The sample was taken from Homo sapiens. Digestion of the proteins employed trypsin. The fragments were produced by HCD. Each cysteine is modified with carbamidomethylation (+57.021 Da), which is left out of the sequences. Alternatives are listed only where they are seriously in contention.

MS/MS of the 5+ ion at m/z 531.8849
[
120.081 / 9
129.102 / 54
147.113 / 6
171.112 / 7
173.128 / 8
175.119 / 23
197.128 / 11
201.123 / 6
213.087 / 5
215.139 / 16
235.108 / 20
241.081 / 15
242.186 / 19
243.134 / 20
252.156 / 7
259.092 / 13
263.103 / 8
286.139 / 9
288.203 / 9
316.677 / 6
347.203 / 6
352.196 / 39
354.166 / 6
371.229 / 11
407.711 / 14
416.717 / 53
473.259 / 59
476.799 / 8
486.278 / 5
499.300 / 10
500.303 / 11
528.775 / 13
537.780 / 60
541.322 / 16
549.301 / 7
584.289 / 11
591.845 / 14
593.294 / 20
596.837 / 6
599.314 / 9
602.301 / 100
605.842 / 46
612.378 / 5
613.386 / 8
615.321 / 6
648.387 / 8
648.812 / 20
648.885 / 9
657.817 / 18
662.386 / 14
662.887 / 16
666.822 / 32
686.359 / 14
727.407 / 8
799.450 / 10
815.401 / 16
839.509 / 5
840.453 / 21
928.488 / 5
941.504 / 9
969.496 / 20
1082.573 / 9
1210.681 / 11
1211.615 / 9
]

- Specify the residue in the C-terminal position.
  Arginine [R].

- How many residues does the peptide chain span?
  22 amino acid residues.

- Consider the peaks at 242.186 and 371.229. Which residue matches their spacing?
  The gap comes to 129.043. The residue that fits is glutamate (E), residue mass 129.043.

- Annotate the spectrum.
  175.12 (y1 +R), 347.20 (y3 +TA), 252.16 (y4++ +R), 316.68 (y5++ +E), 352.20 (y6++ +A), 416.72 (y7++ +E), 473.26 (y8++ +L), 537.78 (y9++ +E), 602.30 (y10++ +E), 666.82 (y11++ +E), 242.19 (b2 +LK), 371.23 (b3 +E), 839.51 (b7), 476.80 (b8++ +I), 541.32 (b9++ +E), 1210.68 (b10 +E), 605.84 (b10++), 662.39 (b11++ +L), 486.28 (y4-NH3), 615.32 (y5-NH3), 686.36 (y6-NH3), 815.40 (y7-NH3), 407.71 (y7-H2O++), 928.49 (y8-NH3), 528.78 (y9-H2O++), 593.29 (y10-H2O++), 657.82 (y11-H2O++), 596.84 (b10-H2O++), 215.14 (EL-CO internal), 241.08 (EE-H2O internal), 243.13 (EL internal), 259.09 (EE internal), 662.89 (b11++ isotope)

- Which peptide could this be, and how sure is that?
  LKELQARIEELEEELEAERTAR
How sure: 0.98